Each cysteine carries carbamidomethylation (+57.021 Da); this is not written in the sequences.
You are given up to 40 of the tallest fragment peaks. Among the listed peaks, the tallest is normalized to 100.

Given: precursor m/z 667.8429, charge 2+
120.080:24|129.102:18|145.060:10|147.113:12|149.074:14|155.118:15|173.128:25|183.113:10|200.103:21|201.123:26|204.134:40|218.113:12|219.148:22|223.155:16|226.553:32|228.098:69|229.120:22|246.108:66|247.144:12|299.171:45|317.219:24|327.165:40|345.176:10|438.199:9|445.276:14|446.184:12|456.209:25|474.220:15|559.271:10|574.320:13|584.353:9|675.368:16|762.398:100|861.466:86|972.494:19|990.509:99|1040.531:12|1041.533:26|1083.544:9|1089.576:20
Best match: SGTVEVSTEQIGK
Confidence: 99%
Other contenders: n/a
Chemical formula: C55H95N15O23 | Calculated monoisotopic mass: 1333.6725 Da | Precursor mass error: -1.0 ppm | Bonds covered: 11 of 12 | Order not shown by the fragments: S1-G2
Explained peaks: 147.113 y1, 204.134 y2, 317.219 y3, 445.276 y4, 574.320 y5, 675.368 y6, 762.398 y7, 861.466 y8, 990.509 y9, 1089.576 y10, 145.060 b2, 246.108 b3, 345.176 b4, 474.220 b5, 129.102 y1-H2O, 972.494 y9-H2O, 228.098 b3-H2O, 327.165 b4-H2O, 456.209 b5-H2O, 218.113 a3, 173.128 TV-CO internal, 183.113 TV-H2O internal, 201.123 TV internal, 229.120 VE internal, 299.171 QIG internal, 446.184 STEQ internal

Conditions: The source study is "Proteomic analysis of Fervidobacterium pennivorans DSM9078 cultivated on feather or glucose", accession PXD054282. The sample was sourced from Fervidobacterium pennivorans DSM 9078. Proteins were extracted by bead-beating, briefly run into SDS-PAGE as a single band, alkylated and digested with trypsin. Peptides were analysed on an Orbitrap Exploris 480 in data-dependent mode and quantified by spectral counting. Experimental condition: strain: DSM 9078; genome: CP003260. The proteins underwent trypsin digestion. The spectra were recorded on Orbitrap Exploris 480.